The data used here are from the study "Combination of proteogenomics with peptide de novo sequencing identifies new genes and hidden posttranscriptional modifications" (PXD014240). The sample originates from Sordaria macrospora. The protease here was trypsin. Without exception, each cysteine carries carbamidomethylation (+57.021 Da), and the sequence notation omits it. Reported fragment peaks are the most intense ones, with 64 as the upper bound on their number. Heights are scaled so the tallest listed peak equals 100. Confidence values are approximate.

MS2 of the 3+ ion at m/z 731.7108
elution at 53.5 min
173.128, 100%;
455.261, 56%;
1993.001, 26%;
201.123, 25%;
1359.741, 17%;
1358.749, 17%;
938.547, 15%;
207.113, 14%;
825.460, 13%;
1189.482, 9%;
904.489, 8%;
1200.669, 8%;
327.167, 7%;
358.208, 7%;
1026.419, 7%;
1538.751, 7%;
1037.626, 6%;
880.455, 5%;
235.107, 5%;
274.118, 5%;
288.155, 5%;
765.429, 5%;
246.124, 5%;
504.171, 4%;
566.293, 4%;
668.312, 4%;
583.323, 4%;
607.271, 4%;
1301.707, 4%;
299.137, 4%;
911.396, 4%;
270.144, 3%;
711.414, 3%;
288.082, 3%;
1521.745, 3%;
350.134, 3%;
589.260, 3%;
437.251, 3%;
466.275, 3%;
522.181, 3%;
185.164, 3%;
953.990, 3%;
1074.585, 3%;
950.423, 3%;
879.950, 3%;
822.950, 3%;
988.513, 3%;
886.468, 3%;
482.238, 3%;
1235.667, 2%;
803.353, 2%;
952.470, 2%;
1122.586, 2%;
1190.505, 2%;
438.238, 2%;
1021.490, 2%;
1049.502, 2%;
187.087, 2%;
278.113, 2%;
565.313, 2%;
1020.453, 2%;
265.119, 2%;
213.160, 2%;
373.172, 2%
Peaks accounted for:
173.13	a2
185.16	int. VI-CO
201.12	b2
207.11	int. SF-CO
213.16	int. VI
235.11	int. SF
265.12	int. TY
270.14	b3-H2O
288.08	int. DDG
288.16	b3
350.13	int. SFD
358.21	y3
437.25	y4-H2O
438.24	y4-NH3
455.26	y4
566.29	y5-NH3
583.32	y5
711.41	y6
825.46	y7
879.95	y16++
880.46	y16++ isotope
938.55	y8
1037.63	y9
1200.67	y10
1301.71	y11
1358.75	y12
1359.74	y12 isotope
1993.00	y18
Putative IDs:
  TVSFDDGIGTYVINKQPPNK: 0.99
Molecular formula: C98H153N25O32; Precursor mass error: -0.4 ppm; Explained intensity: 73%; Bond coverage: 13 of 19; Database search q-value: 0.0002; From protein: ferroxidase (SMACR_08169, A0A8S8ZNX5); Precursor neutral mass: 2192.111 Da; Cleavage: one end was not made by the enzyme; Residues the ladder does not order: T1-V2, D5-I8, P18-K20